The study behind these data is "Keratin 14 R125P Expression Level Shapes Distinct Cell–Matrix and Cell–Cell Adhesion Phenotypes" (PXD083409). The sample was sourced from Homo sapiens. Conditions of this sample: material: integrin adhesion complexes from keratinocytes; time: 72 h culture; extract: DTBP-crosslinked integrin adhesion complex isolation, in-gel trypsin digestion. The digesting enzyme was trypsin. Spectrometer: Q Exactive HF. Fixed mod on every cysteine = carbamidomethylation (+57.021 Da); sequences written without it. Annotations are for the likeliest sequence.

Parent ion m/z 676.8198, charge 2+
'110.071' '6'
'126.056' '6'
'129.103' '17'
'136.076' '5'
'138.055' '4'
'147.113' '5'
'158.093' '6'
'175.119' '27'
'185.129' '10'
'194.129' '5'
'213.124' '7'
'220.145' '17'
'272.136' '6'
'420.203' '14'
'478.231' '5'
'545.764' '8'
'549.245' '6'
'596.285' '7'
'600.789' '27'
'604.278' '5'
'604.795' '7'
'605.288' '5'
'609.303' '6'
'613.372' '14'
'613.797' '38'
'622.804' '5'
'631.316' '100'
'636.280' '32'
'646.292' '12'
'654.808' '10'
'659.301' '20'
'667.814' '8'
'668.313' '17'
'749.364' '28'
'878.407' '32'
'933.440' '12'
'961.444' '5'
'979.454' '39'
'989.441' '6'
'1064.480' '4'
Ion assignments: 175.119: y1 +R, 604.278: y5, 636.280: b5, 749.364: b6 +L, 878.407: b7 +E, 1064.480: b9 +GE, 158.093: y1-NH3, 272.136: y2-NH3, 667.814: parent-H2O++, 668.313: parent-NH3++
Putative peptide: RQAS(+79.97)ILEGENR
Reliability: probable, 90%
Competing matches: n/a
Modified residues: phosphorylation on S4
Elemental formula: C51H90N19O22P
Calculated mass: 1351.6245 Da
Precursor mass error: +0.4 ppm
Intensity explained: 28%
Bond coverage: 5 of 10
Source protein: Coiled-coil domain-containing protein 33 (CCDC33, Q8N5R6)
Position in protein: 654-664
Measured neutral mass: 1351.625 Da
Order not shown by the fragments: R1-I5, G8-E9